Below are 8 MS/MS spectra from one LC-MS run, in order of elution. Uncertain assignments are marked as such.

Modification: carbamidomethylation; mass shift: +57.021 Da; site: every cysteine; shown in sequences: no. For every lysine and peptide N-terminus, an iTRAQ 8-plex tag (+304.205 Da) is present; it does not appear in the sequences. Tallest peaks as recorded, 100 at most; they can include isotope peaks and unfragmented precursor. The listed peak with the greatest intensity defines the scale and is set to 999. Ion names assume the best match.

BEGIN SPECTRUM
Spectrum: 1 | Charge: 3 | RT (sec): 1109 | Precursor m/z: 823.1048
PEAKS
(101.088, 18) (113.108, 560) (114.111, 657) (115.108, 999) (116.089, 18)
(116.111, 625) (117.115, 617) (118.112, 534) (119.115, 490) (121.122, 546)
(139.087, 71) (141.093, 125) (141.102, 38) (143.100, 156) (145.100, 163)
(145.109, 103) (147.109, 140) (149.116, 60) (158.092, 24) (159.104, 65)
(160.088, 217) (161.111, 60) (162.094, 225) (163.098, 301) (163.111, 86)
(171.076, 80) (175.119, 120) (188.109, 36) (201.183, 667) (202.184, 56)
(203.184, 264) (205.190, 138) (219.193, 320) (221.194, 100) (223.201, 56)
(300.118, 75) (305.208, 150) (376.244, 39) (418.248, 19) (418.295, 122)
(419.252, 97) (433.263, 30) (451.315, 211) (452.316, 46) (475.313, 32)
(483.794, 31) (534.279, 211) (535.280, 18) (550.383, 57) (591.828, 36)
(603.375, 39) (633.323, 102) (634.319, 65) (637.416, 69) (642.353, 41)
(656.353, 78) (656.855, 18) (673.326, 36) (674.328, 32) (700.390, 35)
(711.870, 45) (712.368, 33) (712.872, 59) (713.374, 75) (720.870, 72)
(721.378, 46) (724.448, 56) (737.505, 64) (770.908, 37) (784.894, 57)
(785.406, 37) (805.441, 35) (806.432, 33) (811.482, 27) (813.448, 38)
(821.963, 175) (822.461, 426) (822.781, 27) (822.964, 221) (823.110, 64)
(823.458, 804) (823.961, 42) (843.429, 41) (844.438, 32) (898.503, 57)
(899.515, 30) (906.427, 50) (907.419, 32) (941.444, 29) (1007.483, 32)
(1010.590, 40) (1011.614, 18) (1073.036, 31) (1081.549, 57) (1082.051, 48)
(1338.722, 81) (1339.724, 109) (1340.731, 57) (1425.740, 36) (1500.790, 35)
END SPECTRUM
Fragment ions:
mz,ion
451.315,y_1+
550.383,y_2+
637.416,y_3+
724.448,y_4+
811.482,y_5+
898.503,y_6+
419.252,b_1+
534.279,b_2+
483.794,b_3++
591.828,b_5++
656.353,b_6++
720.870,b_7++
784.894,b_8++
711.870,b_7-H2O++
906.427,b_11-H2O++
305.208,whole tag
113.108,tag reporter
114.111,tag reporter
115.108,tag reporter
116.111,tag reporter
117.115,tag reporter
118.112,tag reporter
119.115,tag reporter
121.122,tag reporter
452.316,y_1+ M+1
535.280,b_2+ M+1
656.855,b_6++ M+1
712.368,b_7-H2O++ M+1
721.378,b_7++ M+1
Call: NDKSEEEQSSSSVK with an M+1 precursor
P(correct): 98%
Theoretical neutral mass: 2465.3014 Da
Cleavages seen: 12 of 13

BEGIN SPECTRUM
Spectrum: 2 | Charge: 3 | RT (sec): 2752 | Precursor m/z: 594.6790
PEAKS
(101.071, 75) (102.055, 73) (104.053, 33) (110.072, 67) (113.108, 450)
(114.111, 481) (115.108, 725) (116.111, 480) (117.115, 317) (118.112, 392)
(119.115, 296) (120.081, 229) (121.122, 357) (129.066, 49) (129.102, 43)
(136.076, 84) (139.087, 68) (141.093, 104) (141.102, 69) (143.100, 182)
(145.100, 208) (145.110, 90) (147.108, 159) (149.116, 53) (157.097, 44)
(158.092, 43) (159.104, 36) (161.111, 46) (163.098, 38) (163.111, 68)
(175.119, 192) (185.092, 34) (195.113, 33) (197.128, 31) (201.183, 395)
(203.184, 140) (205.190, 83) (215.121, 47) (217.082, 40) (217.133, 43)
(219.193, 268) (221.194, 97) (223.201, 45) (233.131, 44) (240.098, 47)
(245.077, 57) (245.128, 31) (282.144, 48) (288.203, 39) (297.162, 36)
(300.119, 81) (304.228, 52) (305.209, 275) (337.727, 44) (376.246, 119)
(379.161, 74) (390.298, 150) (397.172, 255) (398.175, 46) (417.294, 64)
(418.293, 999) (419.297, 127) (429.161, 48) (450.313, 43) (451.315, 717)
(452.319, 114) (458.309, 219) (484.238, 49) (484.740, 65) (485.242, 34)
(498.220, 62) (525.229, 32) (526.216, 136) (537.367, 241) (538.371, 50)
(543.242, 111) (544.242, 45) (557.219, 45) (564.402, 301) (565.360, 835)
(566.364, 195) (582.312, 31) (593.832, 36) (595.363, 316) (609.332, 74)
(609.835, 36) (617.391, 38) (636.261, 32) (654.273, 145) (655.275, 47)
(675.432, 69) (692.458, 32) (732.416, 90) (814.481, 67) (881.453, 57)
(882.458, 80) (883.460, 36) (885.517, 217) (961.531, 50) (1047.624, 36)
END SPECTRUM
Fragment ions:
mz,ion
451.315,y_1+
564.402,y_2+
692.458,y_3+
609.332,y_8++
418.293,b_1+
565.360,b_2+
961.531,b_6+
675.432,y_3-NH3+
390.298,a_1+
537.367,a_2+
282.144,internal PPS
300.119,internal PSD
397.172,internal PPSD
429.161,internal PSDE
557.219,internal PSDEQ
101.071,immonium Q
102.055,immonium E
305.209,whole tag
113.108,tag reporter
114.111,tag reporter
115.108,tag reporter
116.111,tag reporter
117.115,tag reporter
118.112,tag reporter
119.115,tag reporter
121.122,tag reporter
398.175,internal PPSD M+1
419.297,b_1+ M+1
452.319,y_1+ M+1
538.371,a_2+ M+1
566.364,b_2+ M+1
609.835,y_8++ M+1
Call: IFPPSDEQLK
P(correct): 99%
Theoretical neutral mass: 1781.0185 Da
Cleavages seen: 6 of 9

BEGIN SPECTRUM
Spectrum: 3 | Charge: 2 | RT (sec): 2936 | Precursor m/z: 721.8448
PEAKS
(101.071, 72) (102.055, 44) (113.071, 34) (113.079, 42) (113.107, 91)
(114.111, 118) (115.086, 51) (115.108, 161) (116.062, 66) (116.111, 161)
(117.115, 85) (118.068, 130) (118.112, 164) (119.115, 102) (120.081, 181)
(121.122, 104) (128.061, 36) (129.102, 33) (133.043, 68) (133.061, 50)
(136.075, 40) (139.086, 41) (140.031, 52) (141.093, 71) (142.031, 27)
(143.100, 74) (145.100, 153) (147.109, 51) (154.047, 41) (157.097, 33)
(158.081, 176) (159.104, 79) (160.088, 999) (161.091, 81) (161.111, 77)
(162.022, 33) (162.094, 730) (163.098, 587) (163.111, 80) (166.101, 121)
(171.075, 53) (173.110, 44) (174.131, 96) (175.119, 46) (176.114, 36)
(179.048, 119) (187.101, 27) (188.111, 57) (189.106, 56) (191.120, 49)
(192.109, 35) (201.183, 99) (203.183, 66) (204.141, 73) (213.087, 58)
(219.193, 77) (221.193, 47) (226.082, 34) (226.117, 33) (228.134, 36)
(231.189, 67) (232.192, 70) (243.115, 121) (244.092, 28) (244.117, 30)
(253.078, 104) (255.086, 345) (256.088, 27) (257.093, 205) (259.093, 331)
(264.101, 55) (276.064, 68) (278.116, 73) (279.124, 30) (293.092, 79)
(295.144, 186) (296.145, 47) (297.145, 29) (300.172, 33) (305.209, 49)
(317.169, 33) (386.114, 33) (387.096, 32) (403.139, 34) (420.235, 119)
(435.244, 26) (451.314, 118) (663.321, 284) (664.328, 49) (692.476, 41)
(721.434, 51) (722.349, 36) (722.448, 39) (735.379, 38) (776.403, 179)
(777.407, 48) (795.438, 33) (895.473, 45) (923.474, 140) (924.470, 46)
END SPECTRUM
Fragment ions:
mz,ion
179.048,y_1+
293.092,y_2+
420.235,b_1+
663.321,b_3+
776.403,b_4+
923.474,b_5+
276.064,y_2-NH3+
403.139,y_3-H2O+
895.473,a_5+
101.071,immonium Q
133.043,immonium C(cam)
305.209,whole tag
113.107,tag reporter
114.111,tag reporter
115.108,tag reporter
116.111,tag reporter
117.115,tag reporter
118.112,tag reporter
119.115,tag reporter
121.122,tag reporter
664.328,b_3+ M+1
777.407,b_4+ M+1
924.470,b_5+ M+1
Call: DQDLFVQNC
P(correct): 85%
Theoretical neutral mass: 1441.6814 Da
Cleavages seen: 6 of 8

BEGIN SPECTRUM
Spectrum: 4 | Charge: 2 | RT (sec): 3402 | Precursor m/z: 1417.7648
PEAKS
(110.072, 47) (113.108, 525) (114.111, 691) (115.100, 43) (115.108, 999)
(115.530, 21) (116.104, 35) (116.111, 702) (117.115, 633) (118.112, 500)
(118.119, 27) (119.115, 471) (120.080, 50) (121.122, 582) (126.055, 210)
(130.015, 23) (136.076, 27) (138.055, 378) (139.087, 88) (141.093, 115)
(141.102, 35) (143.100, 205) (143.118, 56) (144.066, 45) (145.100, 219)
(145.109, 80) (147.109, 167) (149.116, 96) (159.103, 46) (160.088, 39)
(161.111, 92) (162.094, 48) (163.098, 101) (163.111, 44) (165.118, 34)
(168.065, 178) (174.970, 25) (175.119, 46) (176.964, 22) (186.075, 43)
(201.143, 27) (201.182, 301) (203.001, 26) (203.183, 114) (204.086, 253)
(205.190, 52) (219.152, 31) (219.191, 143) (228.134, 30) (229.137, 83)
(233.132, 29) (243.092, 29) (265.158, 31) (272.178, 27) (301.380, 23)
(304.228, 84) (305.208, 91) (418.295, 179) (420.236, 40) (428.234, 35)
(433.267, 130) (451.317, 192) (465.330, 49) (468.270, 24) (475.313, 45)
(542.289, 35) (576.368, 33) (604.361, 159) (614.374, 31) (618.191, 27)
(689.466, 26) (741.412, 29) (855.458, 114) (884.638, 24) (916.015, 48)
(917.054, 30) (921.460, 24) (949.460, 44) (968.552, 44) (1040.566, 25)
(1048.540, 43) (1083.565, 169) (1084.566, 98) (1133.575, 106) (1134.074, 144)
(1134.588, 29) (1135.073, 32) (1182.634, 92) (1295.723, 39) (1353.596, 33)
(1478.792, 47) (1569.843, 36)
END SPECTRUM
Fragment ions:
mz,ion
451.317,y_1+
418.295,b_1+
475.313,b_2+
604.361,b_3+
741.412,b_4+
855.458,b_5+
968.552,b_6+
1478.792,b_11-NH3+
576.368,a_3+
110.072,immonium H
113.108,tag reporter
114.111,tag reporter
115.108,tag reporter
116.104,tag reporter
116.111,tag reporter
117.115,tag reporter
118.112,tag reporter
118.119,tag reporter
119.115,tag reporter
121.122,tag reporter
Call: LGEHNIEVLEGNEQFINAAK with an M+1 precursor
P(correct): 65%

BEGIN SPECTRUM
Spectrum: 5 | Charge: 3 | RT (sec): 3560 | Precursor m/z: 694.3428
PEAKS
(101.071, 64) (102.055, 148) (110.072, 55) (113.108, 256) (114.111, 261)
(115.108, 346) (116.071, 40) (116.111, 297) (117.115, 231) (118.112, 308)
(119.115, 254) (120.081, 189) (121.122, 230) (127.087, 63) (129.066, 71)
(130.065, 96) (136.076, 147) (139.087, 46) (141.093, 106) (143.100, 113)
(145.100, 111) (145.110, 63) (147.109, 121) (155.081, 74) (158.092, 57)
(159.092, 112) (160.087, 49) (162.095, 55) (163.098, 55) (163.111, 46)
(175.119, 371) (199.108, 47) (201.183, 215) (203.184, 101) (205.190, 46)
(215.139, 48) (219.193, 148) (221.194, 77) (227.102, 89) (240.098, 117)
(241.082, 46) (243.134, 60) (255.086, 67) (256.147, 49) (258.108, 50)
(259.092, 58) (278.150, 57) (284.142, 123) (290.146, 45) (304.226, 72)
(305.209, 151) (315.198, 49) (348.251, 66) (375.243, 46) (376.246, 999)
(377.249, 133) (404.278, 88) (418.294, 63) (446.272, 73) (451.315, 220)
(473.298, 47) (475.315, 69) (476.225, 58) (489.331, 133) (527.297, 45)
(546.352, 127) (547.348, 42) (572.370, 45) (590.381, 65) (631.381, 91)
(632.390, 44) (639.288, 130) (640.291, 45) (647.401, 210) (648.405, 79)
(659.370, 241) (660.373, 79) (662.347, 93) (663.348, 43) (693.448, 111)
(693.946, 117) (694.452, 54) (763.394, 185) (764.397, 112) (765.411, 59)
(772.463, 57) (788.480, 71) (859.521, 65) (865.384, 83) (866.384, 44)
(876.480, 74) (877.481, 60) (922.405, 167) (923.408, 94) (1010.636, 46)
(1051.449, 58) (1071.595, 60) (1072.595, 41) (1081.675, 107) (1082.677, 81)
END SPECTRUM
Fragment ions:
mz,ion
175.119,y_1+
290.146,y_2+
476.225,y_3+
639.288,y_4+
865.384,y_6+
922.405,y_7+
1051.449,y_8+
376.246,b_1+
473.298,b_2+
772.463,b_4+
158.092,y_1-NH3+
348.251,a_1+
631.381,a_3+
101.071,immonium Q
102.055,immonium E
136.076,immonium Y
159.092,immonium W
113.108,tag reporter
114.111,tag reporter
115.108,tag reporter
116.111,tag reporter
117.115,tag reporter
118.112,tag reporter
119.115,tag reporter
121.122,tag reporter
377.249,b_1+ M+1
632.390,a_3+ M+1
640.291,y_4+ M+1
866.384,y_6+ M+1
923.408,y_7+ M+1
Call: APWIEQEGPEYWDR with an M+1 precursor
P(correct): 99%
Theoretical neutral mass: 2079.0005 Da
Cleavages seen: 10 of 13

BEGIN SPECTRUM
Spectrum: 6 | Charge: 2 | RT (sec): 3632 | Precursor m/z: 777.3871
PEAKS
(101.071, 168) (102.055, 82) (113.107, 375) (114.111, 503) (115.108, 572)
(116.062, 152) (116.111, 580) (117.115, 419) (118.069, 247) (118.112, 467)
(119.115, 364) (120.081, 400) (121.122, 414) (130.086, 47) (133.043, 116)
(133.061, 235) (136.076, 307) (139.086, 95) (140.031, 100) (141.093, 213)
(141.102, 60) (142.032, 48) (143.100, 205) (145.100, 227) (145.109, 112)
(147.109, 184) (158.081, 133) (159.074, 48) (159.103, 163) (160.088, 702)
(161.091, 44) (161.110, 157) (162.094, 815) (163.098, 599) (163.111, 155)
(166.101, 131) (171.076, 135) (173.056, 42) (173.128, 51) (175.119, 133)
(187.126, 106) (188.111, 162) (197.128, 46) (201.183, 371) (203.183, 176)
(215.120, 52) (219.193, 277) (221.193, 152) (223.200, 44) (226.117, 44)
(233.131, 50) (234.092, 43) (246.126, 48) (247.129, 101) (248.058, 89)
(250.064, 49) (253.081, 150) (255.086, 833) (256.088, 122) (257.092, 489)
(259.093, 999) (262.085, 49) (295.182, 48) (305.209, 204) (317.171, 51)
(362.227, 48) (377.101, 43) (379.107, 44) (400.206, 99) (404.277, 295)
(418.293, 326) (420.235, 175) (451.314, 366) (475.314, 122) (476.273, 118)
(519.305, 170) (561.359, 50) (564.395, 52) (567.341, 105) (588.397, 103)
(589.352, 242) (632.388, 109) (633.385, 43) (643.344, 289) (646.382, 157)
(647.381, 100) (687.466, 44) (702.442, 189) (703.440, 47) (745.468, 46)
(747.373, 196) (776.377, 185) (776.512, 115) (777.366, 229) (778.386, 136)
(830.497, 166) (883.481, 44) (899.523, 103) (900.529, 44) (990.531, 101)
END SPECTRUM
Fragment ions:
mz,ion
133.061,y_1+
362.227,b_1+
476.273,b_2+
589.352,b_3+
702.442,b_4+
830.497,b_5+
990.531,b_6+
173.056,y_2-NH3+
561.359,a_3+
101.071,immonium Q
133.043,immonium C(cam)
305.209,whole tag
113.107,tag reporter
114.111,tag reporter
115.108,tag reporter
116.111,tag reporter
117.115,tag reporter
118.112,tag reporter
119.115,tag reporter
121.122,tag reporter
703.440,b_4+ M+1
Call: GNLLQCICTGN
P(correct): 60%

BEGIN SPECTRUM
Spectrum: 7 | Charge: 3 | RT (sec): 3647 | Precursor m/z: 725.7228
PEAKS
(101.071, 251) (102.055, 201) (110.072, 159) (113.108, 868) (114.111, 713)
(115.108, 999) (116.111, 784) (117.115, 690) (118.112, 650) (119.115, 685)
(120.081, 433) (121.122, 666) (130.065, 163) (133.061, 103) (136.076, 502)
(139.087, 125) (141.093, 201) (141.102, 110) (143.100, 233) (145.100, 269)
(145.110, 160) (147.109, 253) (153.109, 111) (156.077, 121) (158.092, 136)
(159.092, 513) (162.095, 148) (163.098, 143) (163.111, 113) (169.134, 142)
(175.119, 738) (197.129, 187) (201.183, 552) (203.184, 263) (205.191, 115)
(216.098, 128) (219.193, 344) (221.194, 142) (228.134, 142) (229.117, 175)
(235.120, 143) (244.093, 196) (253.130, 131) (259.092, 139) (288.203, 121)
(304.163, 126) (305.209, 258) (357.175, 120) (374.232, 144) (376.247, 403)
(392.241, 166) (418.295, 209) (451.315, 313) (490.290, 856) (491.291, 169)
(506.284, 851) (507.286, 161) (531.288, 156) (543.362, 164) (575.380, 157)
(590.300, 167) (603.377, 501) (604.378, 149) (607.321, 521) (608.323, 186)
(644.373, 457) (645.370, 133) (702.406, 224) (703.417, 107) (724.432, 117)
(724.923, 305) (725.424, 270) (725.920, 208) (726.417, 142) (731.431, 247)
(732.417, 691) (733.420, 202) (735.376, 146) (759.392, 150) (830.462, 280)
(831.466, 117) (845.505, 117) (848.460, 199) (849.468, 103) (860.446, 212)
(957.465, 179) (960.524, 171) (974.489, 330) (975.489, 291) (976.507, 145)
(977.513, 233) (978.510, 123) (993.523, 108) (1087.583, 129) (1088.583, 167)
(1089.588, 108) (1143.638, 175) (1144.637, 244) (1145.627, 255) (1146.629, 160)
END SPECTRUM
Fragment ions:
mz,ion
175.119,y_1+
304.163,y_2+
531.288,y_4+
644.373,y_5+
759.392,y_6+
860.446,y_7+
974.489,y_8+
1087.583,y_9+
376.247,b_1+
490.290,b_2+
603.377,b_3+
732.417,b_4+
845.505,b_5+
960.524,b_6+
1088.583,b_7+
158.092,y_1-NH3+
957.465,y_8-NH3+
575.380,a_3+
357.175,internal NLQ[Deamidated]
101.071,immonium Q
102.055,immonium E
113.108,tag reporter
114.111,tag reporter
115.108,tag reporter
116.111,tag reporter
117.115,tag reporter
118.112,tag reporter
119.115,tag reporter
121.122,tag reporter
491.291,b_2+ M+1
604.378,b_3+ M+1
733.420,b_4+ M+1
975.489,y_8+ M+1
1089.588,b_7+ M+1
Call: ANLQ[Deamidated]IDQINTDLNLER
P(correct): 99%
Theoretical neutral mass: 2174.1486 Da
Cleavages seen: 14 of 15

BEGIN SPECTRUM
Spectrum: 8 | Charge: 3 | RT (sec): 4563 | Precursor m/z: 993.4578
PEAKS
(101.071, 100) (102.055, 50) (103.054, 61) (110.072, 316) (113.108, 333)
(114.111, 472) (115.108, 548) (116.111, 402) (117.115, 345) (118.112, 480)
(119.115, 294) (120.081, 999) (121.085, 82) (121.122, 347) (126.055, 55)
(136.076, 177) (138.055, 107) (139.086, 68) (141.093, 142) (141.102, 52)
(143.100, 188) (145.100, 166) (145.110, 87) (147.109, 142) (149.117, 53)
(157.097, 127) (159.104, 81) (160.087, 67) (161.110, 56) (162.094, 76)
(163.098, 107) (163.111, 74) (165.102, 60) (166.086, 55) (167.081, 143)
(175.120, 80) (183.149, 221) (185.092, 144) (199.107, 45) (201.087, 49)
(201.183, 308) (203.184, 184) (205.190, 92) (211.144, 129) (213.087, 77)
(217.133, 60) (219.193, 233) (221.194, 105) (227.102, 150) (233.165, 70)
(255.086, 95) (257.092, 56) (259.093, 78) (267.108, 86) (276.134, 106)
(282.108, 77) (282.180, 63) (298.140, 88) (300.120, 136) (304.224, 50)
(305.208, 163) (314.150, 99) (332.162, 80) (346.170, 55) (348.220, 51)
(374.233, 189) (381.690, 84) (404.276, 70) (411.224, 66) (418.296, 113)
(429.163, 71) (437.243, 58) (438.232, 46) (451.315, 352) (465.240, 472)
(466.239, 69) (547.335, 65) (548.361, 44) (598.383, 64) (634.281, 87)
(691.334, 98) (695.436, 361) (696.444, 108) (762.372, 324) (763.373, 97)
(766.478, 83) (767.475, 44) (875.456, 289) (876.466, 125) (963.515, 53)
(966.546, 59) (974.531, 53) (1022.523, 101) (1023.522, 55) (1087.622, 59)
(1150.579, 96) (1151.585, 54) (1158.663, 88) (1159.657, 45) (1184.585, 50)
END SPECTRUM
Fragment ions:
mz,ion
166.086,y_1+
634.281,y_5+
465.240,b_1+
691.334,b_3+
762.372,b_4+
875.456,b_5+
1022.523,b_6+
1150.579,b_7+
437.243,a_1+
101.071,immonium Q
102.055,immonium E
110.072,immonium H
305.208,whole tag
113.108,tag reporter
114.111,tag reporter
115.108,tag reporter
116.111,tag reporter
117.115,tag reporter
118.112,tag reporter
119.115,tag reporter
121.122,tag reporter
466.239,b_1+ M+1
763.373,b_4+ M+1
876.466,b_5+ M+1
1023.522,b_6+ M+1
1151.585,b_7+ M+1
Call: CPEALFQPSFLGM[Oxidation]ESCGIHETTF
P(correct): 80%
Runners-up: CPEALFQP[Oxidation]SFLGMESCGIHETTF (10%)
Too few site-determining ions to place the modification firmly.

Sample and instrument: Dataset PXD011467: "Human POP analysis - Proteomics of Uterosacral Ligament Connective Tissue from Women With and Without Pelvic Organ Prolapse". Taxonomy: Homo sapiens. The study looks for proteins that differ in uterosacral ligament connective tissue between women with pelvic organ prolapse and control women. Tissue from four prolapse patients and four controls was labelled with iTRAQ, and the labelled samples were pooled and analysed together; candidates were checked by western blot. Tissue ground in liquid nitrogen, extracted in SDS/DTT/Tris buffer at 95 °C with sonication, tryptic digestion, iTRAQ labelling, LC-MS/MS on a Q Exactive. Recorded for this sample: material: uterosacral ligament connective tissue. Cleavage enzyme: trypsin. MS instrument: Q Exactive.